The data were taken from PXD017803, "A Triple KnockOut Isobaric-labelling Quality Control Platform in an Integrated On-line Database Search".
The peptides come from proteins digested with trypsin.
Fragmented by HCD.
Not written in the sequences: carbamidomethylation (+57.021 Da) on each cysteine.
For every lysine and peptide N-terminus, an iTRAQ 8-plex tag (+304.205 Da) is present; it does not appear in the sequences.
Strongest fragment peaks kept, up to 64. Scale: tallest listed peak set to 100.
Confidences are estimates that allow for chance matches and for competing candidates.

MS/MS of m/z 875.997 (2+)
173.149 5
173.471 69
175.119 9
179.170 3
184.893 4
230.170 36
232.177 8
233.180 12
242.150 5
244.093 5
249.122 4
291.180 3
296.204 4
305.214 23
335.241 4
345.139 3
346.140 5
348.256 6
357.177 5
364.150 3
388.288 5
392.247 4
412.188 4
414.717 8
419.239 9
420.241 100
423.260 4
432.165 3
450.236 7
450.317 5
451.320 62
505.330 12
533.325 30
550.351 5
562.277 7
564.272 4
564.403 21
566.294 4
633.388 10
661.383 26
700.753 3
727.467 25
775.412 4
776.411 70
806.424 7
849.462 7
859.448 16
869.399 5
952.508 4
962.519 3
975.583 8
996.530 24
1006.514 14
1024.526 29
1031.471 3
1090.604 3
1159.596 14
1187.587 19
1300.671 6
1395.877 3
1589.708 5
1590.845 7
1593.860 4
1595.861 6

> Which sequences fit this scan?
DLQDTFYIK
Certainty: 0.99
Also possible: n/a

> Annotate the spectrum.
y1 (451.320), y2 (564.403), y3 (727.467), y5 (975.583), y6 (1090.604), b1 (420.241), b2 (533.325), b3 (661.383), b4 (776.411), b6 (1024.526), b7 (1187.587), b8 (1300.671), b5-H2O (859.448), b6-H2O (1006.514), a1 (392.247), a2 (505.330), a3 (633.388), a6 (996.530), a7 (1159.596), int LQ (242.150), int QD (244.093), int TF (249.122), int QDT (345.139), int DTF-H2O (346.140), int LQD (357.177), int DTF (364.150), int TFY (412.188), intact tag (305.214)